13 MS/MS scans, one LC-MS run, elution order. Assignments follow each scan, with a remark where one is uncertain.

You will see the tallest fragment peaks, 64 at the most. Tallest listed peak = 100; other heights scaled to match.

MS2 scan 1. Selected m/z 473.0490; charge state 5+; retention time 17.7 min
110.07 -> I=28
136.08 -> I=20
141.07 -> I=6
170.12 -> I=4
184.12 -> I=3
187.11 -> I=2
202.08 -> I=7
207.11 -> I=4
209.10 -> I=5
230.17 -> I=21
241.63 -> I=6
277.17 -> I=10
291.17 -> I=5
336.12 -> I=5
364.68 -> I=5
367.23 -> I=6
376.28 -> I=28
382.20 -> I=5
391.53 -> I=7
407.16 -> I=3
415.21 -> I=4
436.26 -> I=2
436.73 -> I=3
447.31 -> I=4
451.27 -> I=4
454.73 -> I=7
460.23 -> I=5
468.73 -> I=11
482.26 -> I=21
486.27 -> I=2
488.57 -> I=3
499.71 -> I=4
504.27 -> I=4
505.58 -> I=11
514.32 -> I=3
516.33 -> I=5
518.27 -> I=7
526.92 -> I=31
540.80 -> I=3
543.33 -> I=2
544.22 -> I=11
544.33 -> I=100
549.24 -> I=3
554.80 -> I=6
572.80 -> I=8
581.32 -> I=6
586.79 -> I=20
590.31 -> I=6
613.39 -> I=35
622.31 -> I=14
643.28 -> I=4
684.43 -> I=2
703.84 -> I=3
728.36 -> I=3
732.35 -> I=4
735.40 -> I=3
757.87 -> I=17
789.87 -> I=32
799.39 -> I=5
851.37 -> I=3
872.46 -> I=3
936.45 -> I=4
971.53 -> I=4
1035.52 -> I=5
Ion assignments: y1+ +K[TMT6plex] 376.28 | y2+ +A 447.31 | y3+ +S[Dehydrated] 516.33 | y4+ +P 613.39 | y5+ +A 684.43 | b1+ +[TMT6plex]-H 367.23 | b1++ 184.12 | b2+ +D 482.26 | b2++ 241.63 | b3+ +V 581.32 | b3++ 291.17 | b4+ +M[Oxidation] 728.36 | b4++ 364.68 | b5+ +A 799.39 | b6+ +H 936.45 | b6++ 468.73 | b7+ +V 1035.52 | b7++ 518.27 | b8++ +H 586.79 | b8+++ 391.53 | b9++ +A 622.31 | b9+++ 415.21 | b10++ +Y 703.84 | b11++ +G 732.35 | b11+++ 488.57 | b12++ +D 789.87 | b12+++ 526.92 | b5-CH4SO+ 735.40 | b6-CH4SO+ 872.46 | b7-CH4SO+ 971.53 | int(S[Dehydrated]A) 141.07 | int(AH) 209.10 | int(YGD) 336.12 | int(AYGD) 407.16 | Imm-H 110.07 | Imm-Y 136.08 | cleaved tag 230.17
Proposed sequence: [TMT6plex]-HDVM[Oxidation]AHVHAYGDVAPS[Dehydrated]AK[TMT6plex] (probable, 90%)
Modifications: a TMT 6/10/11-plex tag on the N-terminus, oxidation on M4, dehydration on S16 and a TMT 6/10/11-plex tag on K18 | Theoretical neutral mass: 2360.2101 Da | Precursor mass error: -0.6 ppm

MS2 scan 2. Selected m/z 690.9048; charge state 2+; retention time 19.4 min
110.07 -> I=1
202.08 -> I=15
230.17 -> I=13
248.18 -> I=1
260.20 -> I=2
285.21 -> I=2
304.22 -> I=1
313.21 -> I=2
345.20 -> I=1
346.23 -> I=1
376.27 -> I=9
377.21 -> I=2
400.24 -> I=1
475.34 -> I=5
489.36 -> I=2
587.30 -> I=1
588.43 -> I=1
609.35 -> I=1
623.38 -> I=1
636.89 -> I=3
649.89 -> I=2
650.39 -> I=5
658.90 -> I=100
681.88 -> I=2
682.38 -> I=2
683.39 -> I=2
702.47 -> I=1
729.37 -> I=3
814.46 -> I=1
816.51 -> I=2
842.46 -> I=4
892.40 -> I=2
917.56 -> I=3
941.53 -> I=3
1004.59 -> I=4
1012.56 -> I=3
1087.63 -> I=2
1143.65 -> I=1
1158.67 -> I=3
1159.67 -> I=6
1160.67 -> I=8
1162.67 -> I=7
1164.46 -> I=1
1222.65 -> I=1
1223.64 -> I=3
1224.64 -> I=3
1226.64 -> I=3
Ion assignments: y1+ +K[TMT6plex] 376.27 | y2+ +V 475.34 | y3+ +I 588.43 | y4+ +N 702.47 | y5+ +N 816.51 | y6+ +T 917.56 | y7+ +S 1004.59 | b1+ +[TMT6plex]-M[Oxidation] 377.21 | b2-CH4SO+ 400.24 | b5-CH4SO+ 729.37 | b6-CH4SO+ 842.46 | b7-CH4SO+ 941.53 | prec-CH4SO++ 658.90 | prec-NH3++ 682.38 | cleaved tag 230.17
Proposed sequence: [TMT6plex]-M[Oxidation]STNNIVK[TMT6plex] (probable, 90%)
Modifications: a TMT 6/10/11-plex tag on the N-terminus, oxidation on M1 and a TMT 6/10/11-plex tag on K8 | Theoretical neutral mass: 1379.7848 Da | Precursor mass error: +7.4 ppm

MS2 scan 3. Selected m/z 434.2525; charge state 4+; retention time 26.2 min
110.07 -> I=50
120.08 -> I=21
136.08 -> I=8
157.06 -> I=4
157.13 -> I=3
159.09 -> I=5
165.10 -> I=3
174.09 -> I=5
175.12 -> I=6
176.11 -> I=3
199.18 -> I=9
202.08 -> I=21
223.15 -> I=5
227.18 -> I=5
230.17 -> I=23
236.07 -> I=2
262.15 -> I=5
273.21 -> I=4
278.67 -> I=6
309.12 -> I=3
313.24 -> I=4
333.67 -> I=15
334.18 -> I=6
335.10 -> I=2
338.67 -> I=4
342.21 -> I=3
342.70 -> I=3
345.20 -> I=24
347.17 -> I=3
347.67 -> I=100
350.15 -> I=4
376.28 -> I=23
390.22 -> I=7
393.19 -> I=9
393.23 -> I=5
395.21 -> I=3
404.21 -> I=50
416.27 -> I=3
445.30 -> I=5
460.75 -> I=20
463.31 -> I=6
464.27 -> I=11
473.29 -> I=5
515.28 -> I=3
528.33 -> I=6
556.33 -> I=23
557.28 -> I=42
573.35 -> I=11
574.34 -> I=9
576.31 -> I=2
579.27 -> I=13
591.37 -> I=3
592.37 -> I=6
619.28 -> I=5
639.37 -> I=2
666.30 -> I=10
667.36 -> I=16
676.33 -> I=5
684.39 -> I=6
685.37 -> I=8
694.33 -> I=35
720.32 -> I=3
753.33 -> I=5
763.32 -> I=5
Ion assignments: -
Proposed sequence: unknown

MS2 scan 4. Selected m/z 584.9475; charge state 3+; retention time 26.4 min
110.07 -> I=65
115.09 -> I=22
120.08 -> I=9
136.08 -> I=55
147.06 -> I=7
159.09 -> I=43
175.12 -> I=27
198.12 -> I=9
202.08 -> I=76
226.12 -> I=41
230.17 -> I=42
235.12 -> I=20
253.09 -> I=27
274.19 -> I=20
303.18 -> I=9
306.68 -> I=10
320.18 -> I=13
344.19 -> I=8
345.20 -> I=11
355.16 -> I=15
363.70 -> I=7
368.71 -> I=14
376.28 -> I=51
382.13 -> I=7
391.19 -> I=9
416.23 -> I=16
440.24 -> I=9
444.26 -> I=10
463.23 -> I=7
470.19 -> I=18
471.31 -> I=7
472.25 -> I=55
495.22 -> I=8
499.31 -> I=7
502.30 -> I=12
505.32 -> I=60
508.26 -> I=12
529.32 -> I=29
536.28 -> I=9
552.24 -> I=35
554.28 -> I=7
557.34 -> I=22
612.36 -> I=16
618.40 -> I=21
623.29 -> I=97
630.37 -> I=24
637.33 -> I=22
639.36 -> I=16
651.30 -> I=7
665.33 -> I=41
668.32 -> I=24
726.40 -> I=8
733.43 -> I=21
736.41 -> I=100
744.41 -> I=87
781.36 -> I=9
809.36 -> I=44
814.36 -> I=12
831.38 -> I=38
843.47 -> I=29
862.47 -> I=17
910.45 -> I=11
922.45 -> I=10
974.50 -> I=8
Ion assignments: y1+ +R 175.12 | y2+ +Q 303.18 | y3+ +H 440.24 | y4+ +N 554.28 | y5+ +N 668.32 | y6+ +Y 831.38 | b2+ +[TMT6plex]-YD 508.26 | b3+ +D 623.29 | b4+ +W 809.36 | b5+ +I 922.45 | y5-NH3+ 651.30 | y6-NH3+ 814.36 | Imm-H 110.07 | Imm-Y 136.08 | Imm-W 159.09 | cleaved tag 230.17
Proposed sequence: [TMT6plex]-YDDWIYNNHQR (confident, 99%)
Modifications: a TMT 6/10/11-plex tag on the N-terminus | Theoretical neutral mass: 1751.8219 Da | Precursor mass error: -0.7 ppm

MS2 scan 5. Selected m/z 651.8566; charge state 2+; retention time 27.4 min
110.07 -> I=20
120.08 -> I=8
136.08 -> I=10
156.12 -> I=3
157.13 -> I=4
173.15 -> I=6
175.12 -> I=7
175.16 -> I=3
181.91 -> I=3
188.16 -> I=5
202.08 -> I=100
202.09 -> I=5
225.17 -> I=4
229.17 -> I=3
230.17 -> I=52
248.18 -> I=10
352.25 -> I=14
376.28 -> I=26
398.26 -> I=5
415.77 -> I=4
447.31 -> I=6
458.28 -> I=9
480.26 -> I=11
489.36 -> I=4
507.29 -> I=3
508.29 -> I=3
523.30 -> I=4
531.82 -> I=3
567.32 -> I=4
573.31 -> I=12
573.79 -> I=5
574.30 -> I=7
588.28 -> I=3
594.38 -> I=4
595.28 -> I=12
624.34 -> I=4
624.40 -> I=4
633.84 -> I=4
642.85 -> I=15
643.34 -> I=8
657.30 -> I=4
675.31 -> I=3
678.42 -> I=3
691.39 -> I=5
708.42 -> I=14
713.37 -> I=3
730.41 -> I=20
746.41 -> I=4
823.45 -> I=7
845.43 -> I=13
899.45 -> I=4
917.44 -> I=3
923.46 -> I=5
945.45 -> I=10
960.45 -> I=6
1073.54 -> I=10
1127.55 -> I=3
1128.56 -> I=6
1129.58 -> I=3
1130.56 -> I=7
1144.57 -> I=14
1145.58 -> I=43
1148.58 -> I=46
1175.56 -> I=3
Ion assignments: y1+ +K[TMT6plex] 376.28 | y2+ +A 447.31 | y3+ +F 594.38 | y4+ +N 708.42 | y5+ +D[Cation:Na] 845.43 | y6+ +D 960.45 | b2+ +[TMT6plex]-ID 458.28 | y4-NH3+ 691.39 | prec-H2O++ 642.85 | prec-NH3++ 643.34 | Imm-F 120.08 | cleaved tag 230.17
Proposed sequence: [TMT6plex]-IDDNFAK[TMT6plex] plus a sodium ion in place of a proton (+21.982 Da), site not determined (probable, 90%)

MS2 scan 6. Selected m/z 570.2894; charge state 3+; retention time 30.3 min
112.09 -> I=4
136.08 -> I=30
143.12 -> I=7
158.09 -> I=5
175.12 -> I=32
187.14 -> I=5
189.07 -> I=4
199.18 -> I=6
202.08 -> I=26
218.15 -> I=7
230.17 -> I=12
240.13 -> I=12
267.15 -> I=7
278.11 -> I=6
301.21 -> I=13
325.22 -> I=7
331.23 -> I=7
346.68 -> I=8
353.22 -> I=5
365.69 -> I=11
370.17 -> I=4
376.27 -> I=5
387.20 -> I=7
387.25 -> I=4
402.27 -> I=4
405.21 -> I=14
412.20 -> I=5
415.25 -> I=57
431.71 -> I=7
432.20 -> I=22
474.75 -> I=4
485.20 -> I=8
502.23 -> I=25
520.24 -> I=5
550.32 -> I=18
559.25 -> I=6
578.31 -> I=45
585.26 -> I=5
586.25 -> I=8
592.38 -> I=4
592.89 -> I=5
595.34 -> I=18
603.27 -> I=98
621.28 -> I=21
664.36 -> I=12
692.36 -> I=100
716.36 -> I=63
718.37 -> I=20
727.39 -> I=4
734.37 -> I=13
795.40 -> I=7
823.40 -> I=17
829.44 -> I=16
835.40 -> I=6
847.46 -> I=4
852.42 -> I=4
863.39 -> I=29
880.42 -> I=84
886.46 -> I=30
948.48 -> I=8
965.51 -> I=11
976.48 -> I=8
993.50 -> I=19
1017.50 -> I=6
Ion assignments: -
Proposed sequence: unidentified

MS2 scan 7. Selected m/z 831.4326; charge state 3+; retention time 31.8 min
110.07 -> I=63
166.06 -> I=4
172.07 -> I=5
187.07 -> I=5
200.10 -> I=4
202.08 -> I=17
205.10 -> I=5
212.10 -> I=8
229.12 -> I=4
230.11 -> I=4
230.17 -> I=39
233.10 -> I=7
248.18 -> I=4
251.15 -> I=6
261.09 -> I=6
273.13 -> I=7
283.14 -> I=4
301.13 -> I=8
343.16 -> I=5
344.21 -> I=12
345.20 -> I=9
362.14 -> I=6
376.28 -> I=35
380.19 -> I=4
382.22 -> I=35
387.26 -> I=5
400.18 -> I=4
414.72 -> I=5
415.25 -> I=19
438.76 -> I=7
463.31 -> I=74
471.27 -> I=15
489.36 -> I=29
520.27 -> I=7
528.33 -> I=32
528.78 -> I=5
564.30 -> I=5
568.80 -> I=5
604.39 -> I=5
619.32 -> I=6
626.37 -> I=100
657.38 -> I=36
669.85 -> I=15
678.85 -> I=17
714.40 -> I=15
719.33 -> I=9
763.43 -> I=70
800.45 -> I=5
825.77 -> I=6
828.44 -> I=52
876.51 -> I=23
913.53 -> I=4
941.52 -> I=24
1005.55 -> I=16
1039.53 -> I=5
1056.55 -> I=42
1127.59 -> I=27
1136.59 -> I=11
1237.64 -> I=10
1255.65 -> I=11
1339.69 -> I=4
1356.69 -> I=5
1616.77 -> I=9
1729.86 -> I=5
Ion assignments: y1+ +K[TMT6plex] 376.28 | y2+ +S 463.31 | y3+ +Y 626.37 | y4+ +H 763.43 | y4++ 382.22 | y5+ +I 876.51 | y5++ 438.76 | y6+ +E 1005.55 | y7+ +M 1136.59 | y7++ 568.80 | y8+ +T 1237.64 | y8++ 619.32 | y16++ 1039.53 | b1+ +[TMT6plex]-N 344.21 | b2+ +A 415.25 | b3+ +L 528.33 | b4+ +E 657.38 | b5+ +G 714.40 | b6+ +N 828.44 | b7+ +I 941.52 | b8+ +D 1056.55 | b9+ +A 1127.59 | b10+ +Q 1255.65 | b11+ +T 1356.69 | b13+ +ME 1616.77 | b14+ +I 1729.86 | a2+ 387.26 | a7+ 913.53 | int(GN) 172.07 | int(EG) 187.07 | int(AQ) 200.10 | int(TM-CO) 205.10 | int(QT-H2O) 212.10 | int(ID) 229.12 | int(QT) 230.11 | int(TM) 233.10 | int(IH) 251.15 | int(ME) 261.09 | int(HY-CO) 273.13 | int(HY) 301.13 | int(NID) 343.16 | int(TME) 362.14 | int(EIH) 380.19 | int(GNID) 400.18 | Imm-H 110.07 | cleaved tag 230.17
Proposed sequence: [TMT6plex]-NALEGNIDAQTMEIHYSK[TMT6plex] (confident, 99%)
Modifications: a TMT 6/10/11-plex tag on the N-terminus and a TMT 6/10/11-plex tag on K18 | Theoretical neutral mass: 2491.2783 Da | Precursor mass error: -0.9 ppm

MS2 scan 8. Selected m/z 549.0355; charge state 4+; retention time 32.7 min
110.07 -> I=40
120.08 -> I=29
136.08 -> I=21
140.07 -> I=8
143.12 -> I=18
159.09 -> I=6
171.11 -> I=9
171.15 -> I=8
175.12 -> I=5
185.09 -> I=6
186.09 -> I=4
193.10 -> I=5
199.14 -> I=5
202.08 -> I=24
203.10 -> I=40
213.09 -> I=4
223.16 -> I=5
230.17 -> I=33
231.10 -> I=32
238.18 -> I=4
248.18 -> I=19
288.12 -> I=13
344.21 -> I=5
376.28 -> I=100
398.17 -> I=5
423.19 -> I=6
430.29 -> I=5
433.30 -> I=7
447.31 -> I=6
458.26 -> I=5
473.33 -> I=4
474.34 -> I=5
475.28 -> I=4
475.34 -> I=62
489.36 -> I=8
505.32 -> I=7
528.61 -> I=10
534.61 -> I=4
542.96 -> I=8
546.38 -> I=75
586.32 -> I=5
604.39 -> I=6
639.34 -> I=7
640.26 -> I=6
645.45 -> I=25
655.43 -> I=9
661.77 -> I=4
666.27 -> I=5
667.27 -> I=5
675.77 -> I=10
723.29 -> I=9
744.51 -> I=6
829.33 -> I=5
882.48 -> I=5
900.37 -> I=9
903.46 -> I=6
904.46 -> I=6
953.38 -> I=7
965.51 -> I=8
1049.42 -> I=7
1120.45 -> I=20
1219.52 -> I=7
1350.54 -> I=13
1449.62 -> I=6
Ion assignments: y1+ +K[TMT6plex] 376.28 | y2+ +V 475.34 | y2++ 238.18 | y3+ +A 546.38 | y4+ +V 645.45 | y5+ +V 744.51 | b2+ +TE 231.10 | b3+ +G 288.12 | b8+ 953.38 | b11++ +PDN 640.26 | b12+ +A 1350.54 | b12++ 675.77 | b13+ +V 1449.62 | b2-H2O+ 213.09 | b6-H2O+ 667.27 | a2+ 203.10 | int(AV-CO) 143.12 | int(AV) 171.11 | int(VV-CO) 171.15 | int(NA) 186.09 | int(VV) 199.14 | int(YSF) 398.17 | Imm-H 110.07 | Imm-F 120.08 | Imm-Y 136.08 | cleaved tag 230.17
Proposed sequence: TEGYSFMHPDNAVVVAVK[TMT6plex] (confident, 99%)
Modifications: a TMT 6/10/11-plex tag on K18 | Theoretical neutral mass: 2192.1139 Da | Precursor mass error: -0.4 ppm

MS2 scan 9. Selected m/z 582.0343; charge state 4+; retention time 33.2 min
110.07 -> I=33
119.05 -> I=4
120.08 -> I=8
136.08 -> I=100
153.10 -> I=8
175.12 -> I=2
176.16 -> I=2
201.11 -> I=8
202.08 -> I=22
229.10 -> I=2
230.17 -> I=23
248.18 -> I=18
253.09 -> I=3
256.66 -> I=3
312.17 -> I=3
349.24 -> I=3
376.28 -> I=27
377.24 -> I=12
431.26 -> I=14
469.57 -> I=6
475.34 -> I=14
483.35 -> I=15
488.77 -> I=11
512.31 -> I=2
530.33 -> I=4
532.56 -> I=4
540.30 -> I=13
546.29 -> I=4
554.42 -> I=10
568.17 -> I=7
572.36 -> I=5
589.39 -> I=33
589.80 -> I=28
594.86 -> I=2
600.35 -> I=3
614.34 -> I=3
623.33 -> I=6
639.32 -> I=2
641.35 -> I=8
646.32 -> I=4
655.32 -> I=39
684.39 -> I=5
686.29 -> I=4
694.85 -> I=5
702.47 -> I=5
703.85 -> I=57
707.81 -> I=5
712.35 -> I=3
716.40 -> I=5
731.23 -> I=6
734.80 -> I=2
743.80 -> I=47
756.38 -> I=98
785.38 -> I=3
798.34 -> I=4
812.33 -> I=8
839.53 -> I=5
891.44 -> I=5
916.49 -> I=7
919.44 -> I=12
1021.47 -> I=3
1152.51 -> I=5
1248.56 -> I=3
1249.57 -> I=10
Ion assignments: y1+ +K[TMT6plex] 376.28 | y2+ +V 475.34 | y3+ +N 589.39 | y4+ +I 702.47 | y5+ +H 839.53 | y6++ +D[Cation:Na] 488.77 | y7++ +D 546.29 | y8++ +S 589.80 | y9++ +M 655.32 | y10++ +P 703.85 | y10+++ 469.57 | y11++ +Y 785.38 | b1+ +[TMT6plex]-F 377.24 | b2+ +Y 540.30 | b3+ +T 641.35 | b4+ +D 756.38 | b5+ +Y 919.44 | b11++ 812.33 | y3-NH3+ 572.36 | y9-H2O++ 646.32 | y10-H2O++ 694.85 | b3-H2O+ 623.33 | a1+ 349.24 | a2+ 512.31 | a5+ 891.44 | int(PM-CO) 201.11 | int(PM) 229.10 | int(PMSDD[Cation:Na]) 568.17 | Imm-H 110.07 | Imm-F 120.08 | Imm-Y 136.08 | cleaved tag 230.17
Proposed sequence: [TMT6plex]-FYTDYPMSDDHINVK[TMT6plex] and a sodium ion in place of a proton (+21.982 Da), position not fixed by the fragments (probable, 90%)

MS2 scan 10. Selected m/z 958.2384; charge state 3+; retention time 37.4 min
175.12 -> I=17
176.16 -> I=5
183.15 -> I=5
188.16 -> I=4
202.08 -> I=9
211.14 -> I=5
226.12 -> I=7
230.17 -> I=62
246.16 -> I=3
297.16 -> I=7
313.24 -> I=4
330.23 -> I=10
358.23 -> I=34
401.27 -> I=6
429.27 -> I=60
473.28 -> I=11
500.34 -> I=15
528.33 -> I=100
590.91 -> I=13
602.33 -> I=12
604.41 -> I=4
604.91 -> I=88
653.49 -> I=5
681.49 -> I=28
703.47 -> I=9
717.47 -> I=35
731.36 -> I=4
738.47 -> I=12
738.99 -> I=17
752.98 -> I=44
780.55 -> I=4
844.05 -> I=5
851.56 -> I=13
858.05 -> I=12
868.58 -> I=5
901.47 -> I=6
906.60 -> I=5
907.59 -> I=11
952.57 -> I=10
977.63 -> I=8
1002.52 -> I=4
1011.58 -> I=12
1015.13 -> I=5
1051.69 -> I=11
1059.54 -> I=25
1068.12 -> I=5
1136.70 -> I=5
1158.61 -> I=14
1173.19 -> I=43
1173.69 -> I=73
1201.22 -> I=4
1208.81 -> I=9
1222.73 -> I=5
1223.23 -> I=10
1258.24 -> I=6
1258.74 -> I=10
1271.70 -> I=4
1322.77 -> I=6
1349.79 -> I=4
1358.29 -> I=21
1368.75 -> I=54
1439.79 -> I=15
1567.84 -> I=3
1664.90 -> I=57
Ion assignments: y1+ +R 175.12 | y2+ +A 246.16 | y4+ +QV 473.28 | y5+ +Q[Deamidated] 602.33 | y6+ +E 731.36 | y8+ +GL 901.47 | y9+ +T 1002.52 | y10+ +G 1059.54 | y11+ +V 1158.61 | y12+ +I 1271.70 | y13+ +P 1368.75 | y14+ +A 1439.79 | y15+ +Q 1567.84 | y16+ +P 1664.90 | y17++ +K[TMT6plex] 1011.58 | y18++ +L 1068.12 | y20++ +PL 1173.19 | y21++ +V 1222.73 | y22++ +A 1258.24 | b1+ +[TMT6plex]-Q 358.23 | b2+ +A 429.27 | b3+ +V 528.33 | b5+ +PL 738.47 | b6+ +L 851.56 | b7+ +K[TMT6plex] 1208.81 | b7++ 604.91 | b9++ +PQ 717.47 | b10++ +A 752.98 | b12++ +PI 858.05 | b13++ +V 907.59 | b16++ +GTG 1015.13 | b22++ 1349.79 | a1+ 330.23 | a2+ 401.27 | a3+ 500.34 | prec-NH3+++ 952.57 | int(PL-CO) 183.15 | int(PL) 211.14 | int(PQ) 226.12 | int(PQA) 297.16 | int(PLLK[TMT6plex]) 681.49 | int(PLLK[TMT6plex]PQ) 906.60 | cleaved tag 230.17 | y20++ isotope 1173.69 | y21++ isotope 1223.23 | y22++ isotope 1258.74
Proposed sequence: [TMT6plex]-QAVPLLK[TMT6plex]PQAPIVGTGLEQ[Deamidated]QVAR (probable, 95%)
Modifications: a TMT 6/10/11-plex tag on the N-terminus, a TMT 6/10/11-plex tag on K7 and deamidation on Q19 | Theoretical neutral mass: 2871.6952 Da | Precursor mass error: -0.6 ppm

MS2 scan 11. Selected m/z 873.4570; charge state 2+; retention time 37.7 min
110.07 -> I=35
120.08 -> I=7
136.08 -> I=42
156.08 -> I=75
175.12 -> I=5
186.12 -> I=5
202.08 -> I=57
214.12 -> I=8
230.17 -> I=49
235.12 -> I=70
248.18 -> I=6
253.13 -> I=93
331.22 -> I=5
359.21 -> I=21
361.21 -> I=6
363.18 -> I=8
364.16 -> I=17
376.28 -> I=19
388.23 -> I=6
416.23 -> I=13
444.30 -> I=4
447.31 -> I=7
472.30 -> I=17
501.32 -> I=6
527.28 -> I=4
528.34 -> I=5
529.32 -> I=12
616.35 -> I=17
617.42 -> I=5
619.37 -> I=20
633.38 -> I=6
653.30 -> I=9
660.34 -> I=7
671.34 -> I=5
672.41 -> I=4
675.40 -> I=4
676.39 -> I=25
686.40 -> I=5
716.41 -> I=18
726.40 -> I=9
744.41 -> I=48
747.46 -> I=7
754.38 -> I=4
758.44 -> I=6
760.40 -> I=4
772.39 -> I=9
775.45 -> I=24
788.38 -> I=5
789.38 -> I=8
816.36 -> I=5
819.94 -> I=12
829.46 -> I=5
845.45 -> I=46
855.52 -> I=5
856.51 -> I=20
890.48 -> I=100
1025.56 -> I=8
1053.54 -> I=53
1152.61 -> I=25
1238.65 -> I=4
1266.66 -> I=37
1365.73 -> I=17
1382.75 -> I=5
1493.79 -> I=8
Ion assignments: y1+ +H 156.08 | y2+ +P 253.13 | b1+ +[TMT6plex]-E 359.21 | b2+ +L 472.30 | b3+ +F 619.37 | b4+ +G 676.39 | b5+ +V 775.45 | b6+ +D 890.48 | b7+ +Y 1053.54 | b8+ +V 1152.61 | b9+ +N 1266.66 | b10+ +V 1365.73 | b11+ +Q 1493.79 | y2-H2O+ 235.12 | y3-H2O+ 363.18 | y3-NH3+ 364.16 | a1+ 331.22 | a2+ 444.30 | a5+ 747.46 | a7+ 1025.56 | int(VN-CO) 186.12 | int(VN) 214.12 | Imm-H 110.07 | Imm-F 120.08 | Imm-Y 136.08 | cleaved tag 230.17
Proposed sequence: [TMT6plex]-ELFGVDYVNVQPH (confident, 99%)
Modifications: a TMT 6/10/11-plex tag on the N-terminus | Theoretical neutral mass: 1744.8987 Da | Precursor mass error: +0.4 ppm

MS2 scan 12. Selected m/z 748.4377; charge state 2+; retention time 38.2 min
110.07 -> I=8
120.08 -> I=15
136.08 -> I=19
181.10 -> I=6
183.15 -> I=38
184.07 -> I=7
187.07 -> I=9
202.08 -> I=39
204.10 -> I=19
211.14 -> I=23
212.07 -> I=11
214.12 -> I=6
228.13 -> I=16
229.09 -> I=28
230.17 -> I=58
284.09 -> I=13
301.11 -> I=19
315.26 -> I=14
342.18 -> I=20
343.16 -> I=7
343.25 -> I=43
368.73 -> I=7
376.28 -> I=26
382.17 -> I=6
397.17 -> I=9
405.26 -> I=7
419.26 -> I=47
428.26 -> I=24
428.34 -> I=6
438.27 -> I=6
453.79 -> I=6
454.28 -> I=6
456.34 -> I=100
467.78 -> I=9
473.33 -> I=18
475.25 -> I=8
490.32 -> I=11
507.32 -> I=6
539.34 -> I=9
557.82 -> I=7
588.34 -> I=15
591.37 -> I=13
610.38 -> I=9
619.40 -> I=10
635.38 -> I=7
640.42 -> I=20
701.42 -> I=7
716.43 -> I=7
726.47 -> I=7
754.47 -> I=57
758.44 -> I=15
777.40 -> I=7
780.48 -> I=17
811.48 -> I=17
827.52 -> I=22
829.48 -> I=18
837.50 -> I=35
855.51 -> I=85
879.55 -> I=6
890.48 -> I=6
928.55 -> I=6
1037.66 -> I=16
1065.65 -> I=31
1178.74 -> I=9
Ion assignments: y2+ +NA 204.10 | b1+ +[TMT6plex]-I 343.25 | b2+ +L 456.34 | b4+ +PS 640.42 | b5+ +N 754.47 | b6+ +T 855.51 | b8+ +PI 1065.65 | b9+ +L 1178.74 | y2-NH3+ 187.07 | y3-NH3+ 301.11 | b6-H2O+ 837.50 | a1+ 315.26 | a2+ 428.34 | a5+ 726.47 | a6+ 827.52 | a8+ 1037.66 | int(LNN) 342.18 | int(PILN) 438.27 | cleaved tag 230.17
Proposed sequence: [TMT6plex]-ILPSNTPILNNA (confident, 99%)
Modifications: a TMT 6/10/11-plex tag on the N-terminus | Theoretical neutral mass: 1494.8609 Da | Precursor mass error: -0.0 ppm

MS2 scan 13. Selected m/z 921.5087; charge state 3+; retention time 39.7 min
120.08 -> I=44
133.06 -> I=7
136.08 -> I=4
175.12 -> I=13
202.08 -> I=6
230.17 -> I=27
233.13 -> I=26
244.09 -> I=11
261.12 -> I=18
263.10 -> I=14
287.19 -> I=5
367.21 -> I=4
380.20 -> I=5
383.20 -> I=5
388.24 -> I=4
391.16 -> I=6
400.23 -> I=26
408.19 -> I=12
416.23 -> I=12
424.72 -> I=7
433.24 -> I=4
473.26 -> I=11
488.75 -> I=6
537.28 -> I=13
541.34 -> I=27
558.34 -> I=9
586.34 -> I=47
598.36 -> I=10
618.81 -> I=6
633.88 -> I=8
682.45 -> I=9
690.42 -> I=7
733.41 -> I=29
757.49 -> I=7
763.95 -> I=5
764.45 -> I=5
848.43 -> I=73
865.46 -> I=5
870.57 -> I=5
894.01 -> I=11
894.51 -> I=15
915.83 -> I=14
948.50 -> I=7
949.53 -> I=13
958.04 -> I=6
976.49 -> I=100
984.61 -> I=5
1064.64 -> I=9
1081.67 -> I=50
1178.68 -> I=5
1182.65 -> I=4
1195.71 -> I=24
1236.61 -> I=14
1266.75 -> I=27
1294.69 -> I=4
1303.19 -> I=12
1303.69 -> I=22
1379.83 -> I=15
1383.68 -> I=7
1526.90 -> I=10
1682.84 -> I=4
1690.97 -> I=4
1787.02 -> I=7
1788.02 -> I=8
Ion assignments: y1+ +R 175.12 | y3+ +PQ 400.23 | y4+ +K[TMT6plex] 757.49 | y5+ +L 870.57 | y6+ +N 984.61 | y7+ +P 1081.67 | y7++ 541.34 | y8+ +N 1195.71 | y8++ 598.36 | y9+ +A 1266.75 | y9++ 633.88 | y10+ +L 1379.83 | y10++ 690.42 | y11+ +F 1526.90 | y11++ 763.95 | y13+ +P[Oxidation]F 1787.02 | y13++ 894.01 | y14++ +Q 958.04 | b1+ +[TMT6plex]-G 287.19 | b2+ +E 416.23 | b3+ +G 473.26 | b4+ +L 586.34 | b5+ +F 733.41 | b6+ +D 848.43 | b7+ +Q 976.49 | b9+ +P[Oxidation]F 1236.61 | b10+ +F 1383.68 | b19++ 1294.69 | y3-NH3+ 383.20 | y7-NH3+ 1064.64 | y8-NH3+ 1178.68 | y14-NH3++ 949.53 | a2+ 388.24 | a4+ 558.34 | a7+ 948.50 | prec-NH3+++ 915.83 | int(P[Oxidation]F-CO) 233.13 | int(DQ) 244.09 | int(P[Oxidation]F) 261.12 | int(FD) 263.10 | int(FDQ) 391.16 | int(P[Oxidation]FF) 408.19 | int(PNLK[TMT6plex]) 682.45 | Imm-F 120.08 | cleaved tag 230.17 | y11++ isotope 764.45 | y13++ isotope 894.51 | y13+ isotope 1788.02
Proposed sequence: [TMT6plex]-GEGLFDQP[Oxidation]FFLANPNLK[TMT6plex]PQR (likely, 65%) / none of these (unlikely, 35%)

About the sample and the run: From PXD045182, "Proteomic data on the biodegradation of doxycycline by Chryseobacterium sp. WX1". The sample analysed here came from Chryseobacterium sp. P567. The sample: strain: WX1; material: cells; time: 24 h; medium: doxycycline degradation medium. Digest: trypsin. Instrument: Orbitrap Exploris 480 (fragmentation by HCD).